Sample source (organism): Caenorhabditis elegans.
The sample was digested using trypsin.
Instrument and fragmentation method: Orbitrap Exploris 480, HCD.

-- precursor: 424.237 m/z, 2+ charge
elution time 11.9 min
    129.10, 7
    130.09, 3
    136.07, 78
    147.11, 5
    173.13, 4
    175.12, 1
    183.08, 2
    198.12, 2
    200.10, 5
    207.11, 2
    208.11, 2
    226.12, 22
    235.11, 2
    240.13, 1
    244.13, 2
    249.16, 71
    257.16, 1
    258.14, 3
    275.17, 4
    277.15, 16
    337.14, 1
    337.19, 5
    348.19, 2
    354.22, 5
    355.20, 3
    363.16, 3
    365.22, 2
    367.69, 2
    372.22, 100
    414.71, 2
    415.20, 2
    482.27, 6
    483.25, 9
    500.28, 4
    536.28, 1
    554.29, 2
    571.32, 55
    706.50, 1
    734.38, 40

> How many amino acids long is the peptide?
Its length is 7 residues.

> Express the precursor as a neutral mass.
Neutral mass = 2 × (m/z − 1.00728) = 846.459 Da.

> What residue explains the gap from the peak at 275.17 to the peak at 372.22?
Measured gap 97.05 versus residue mass 97.05: a match to proline (P).

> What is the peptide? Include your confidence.
LYAQPQK
P(correct): 0.99

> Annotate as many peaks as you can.
y1-H2O (129.10); y1-NH3 (130.09); imm. Y (136.07); y1 (147.11); QP-CO internal (198.12); AQ internal (200.10); YA-CO internal (207.11); QP internal (226.12); YA internal (235.11); a2 (249.16); y2-H2O (257.16); y2-NH3 (258.14); y2 (275.17); b2 (277.15); b3 (348.19); y3-NH3 (355.20); YAQ internal (363.16); y6²⁺ (367.69); y3 (372.22); y4-H2O (482.27); y4-NH3 (483.25); y4 (500.28); y5-NH3 (554.29); y5 (571.32); y6 (734.38)

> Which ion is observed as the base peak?
m/z 372.22 is labelled y3, which refers to the last 3 residues (PQK), charge 1+.

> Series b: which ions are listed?
b2 and b3.

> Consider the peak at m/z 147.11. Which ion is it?
Assignment for m/z 147.11: y1, i.e. the last residue (K), charge 1+.